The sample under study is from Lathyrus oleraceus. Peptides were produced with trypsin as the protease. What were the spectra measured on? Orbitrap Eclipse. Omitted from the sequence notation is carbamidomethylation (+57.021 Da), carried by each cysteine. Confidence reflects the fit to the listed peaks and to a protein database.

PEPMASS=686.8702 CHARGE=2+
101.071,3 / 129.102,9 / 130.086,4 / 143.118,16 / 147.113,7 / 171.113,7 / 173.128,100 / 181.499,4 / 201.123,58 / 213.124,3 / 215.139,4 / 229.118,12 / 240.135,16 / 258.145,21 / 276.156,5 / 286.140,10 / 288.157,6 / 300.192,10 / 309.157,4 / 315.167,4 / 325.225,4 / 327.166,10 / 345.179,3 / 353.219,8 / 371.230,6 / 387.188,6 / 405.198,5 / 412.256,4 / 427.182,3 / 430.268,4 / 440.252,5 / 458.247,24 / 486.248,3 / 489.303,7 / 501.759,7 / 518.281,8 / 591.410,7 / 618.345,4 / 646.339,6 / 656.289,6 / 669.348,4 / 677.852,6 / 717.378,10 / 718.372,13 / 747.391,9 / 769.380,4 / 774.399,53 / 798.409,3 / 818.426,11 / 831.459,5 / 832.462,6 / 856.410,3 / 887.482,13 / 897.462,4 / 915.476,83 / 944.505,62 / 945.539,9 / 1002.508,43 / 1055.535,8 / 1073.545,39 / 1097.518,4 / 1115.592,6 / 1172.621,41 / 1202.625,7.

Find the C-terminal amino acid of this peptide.
That is lysine (K).

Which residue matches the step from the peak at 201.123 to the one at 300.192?
Gap 99.069: valine (V), residue mass 99.068.

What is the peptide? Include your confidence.
TVVEGLGAQLEEK
Reliability: almost certain

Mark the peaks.
173.128: a2; 944.505: y9; 201.123: b2; 774.399: y7; 1172.621: y11; 1073.545: y10; 258.145: y2-H2O; 887.482: y8; 229.118: int. VE; 286.140: int. VEG; 717.378: y6; 300.192: b3; 129.102: y1-H2O; 1055.535: y10-H2O; 518.281: y4; 147.113: y1; 387.188: y3-H2O; 646.339: y5; 405.198: y3; 276.156: y2; 130.086: y1-NH3; 101.071: imm Q
Another precursor seems to contribute: GLSLSPAEETQLK (2+), giving 171.113: b2; 371.230: b4; 489.303: y4; 618.345: y5; 747.391: y6; 818.426: y7; 915.476: y8; 1002.508: y9; 1115.592: y10; 1202.625: y11